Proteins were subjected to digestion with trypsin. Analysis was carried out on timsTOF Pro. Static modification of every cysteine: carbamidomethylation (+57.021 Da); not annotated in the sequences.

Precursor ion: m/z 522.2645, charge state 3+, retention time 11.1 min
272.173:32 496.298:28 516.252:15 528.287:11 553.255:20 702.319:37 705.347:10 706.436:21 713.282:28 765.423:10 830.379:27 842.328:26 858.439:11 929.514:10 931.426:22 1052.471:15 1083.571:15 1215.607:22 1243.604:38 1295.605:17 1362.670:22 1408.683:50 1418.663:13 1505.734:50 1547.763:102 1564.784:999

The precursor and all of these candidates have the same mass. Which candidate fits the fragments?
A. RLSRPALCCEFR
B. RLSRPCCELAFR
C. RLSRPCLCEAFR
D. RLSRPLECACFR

RLSRPLECACFR, option D. The b and y ions that match come to 4 for A, 4 for B, 4 for C and 8 for D.

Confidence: 99%
Peak labels:
| m/z | ion |
|---|---|
| 496.298 | b4-17 |
| 553.255 | y4 |
| 706.436 | b6-17 |
| 713.282 | y5 |
| 842.328 | y6 |
| 1052.471 | y8 |
| 1083.571 | b9 |
| 1215.607 | a10 |
| 1243.604 | b10 |
| 1295.605 | y10 |
| 1408.683 | y11 |
| 1564.784 | prec |